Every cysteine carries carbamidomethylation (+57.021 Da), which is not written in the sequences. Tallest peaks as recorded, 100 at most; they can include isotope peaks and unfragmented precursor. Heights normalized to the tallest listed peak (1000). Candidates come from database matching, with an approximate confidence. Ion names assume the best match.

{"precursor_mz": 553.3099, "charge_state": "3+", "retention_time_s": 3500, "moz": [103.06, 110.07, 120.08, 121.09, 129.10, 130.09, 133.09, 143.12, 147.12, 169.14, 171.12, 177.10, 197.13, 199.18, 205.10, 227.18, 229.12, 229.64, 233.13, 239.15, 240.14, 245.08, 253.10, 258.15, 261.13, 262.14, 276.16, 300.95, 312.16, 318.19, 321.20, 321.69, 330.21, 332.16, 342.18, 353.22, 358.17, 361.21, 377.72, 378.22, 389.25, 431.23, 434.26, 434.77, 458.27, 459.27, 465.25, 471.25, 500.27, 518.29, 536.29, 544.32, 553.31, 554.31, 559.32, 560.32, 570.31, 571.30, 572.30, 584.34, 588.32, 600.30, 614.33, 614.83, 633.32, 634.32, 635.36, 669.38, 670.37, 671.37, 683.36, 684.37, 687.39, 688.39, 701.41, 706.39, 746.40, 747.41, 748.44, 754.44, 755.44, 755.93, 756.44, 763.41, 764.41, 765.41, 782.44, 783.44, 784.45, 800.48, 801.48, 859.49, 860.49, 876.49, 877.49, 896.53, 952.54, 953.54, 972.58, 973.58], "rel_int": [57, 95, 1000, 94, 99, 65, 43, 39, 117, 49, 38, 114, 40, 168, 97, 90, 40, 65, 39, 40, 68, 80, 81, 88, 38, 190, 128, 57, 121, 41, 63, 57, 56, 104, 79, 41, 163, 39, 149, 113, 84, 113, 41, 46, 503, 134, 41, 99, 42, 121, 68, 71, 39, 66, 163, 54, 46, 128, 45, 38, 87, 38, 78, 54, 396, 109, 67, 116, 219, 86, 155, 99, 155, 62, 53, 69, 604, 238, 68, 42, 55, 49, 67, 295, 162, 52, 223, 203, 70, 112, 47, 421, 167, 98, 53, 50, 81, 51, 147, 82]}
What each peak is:
m/z 120.08: F immonium
m/z 458.27: y4
m/z 763.41: y7
m/z 782.44: b7
m/z 783.44: b7 M+1
m/z 262.14: y2
m/z 559.32: y5
m/z 764.41: y7 M+1
m/z 683.36: b6
m/z 459.27: y4 M+1
m/z 312.16: internal PVD
m/z 147.12: y1
m/z 177.10: a2
m/z 684.37: b6 M+1
m/z 129.10: y1-H2O
m/z 876.49: y8
m/z 205.10: b2
m/z 110.07: H immonium
m/z 121.09: F immonium M+1
m/z 952.54: b9
m/z 342.18: b6++
m/z 614.33: y11++
m/z 784.45: b7 M+2
m/z 706.39: y6
m/z 130.09: y1-NH3
m/z 229.64: y4++
m/z 614.83: y11++ M+1
m/z 560.32: y5 M+1
m/z 877.49: y8 M+1
m/z 765.41: y7 M+2
m/z 953.54: b9 M+1
m/z 755.93: y14++
m/z 318.19: b3
m/z 465.25: internal IHDV
m/z 361.21: y3
m/z 553.31: prec+++
Proposed sequence: FGLIHDVLGFTPVDK
P(correct): 0.99
Other candidates: -
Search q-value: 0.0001
Order not fixed by the main ion series: H5-D6

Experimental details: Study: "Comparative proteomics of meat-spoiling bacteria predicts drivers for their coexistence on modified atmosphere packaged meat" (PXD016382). Sample details: material: bacterial cells; medium: meat simulation medium; time: exponential growth phase. Proteolytic enzyme: trypsin. Mass spectrometer: Q Exactive HF-X. Fragmentation method: HCD.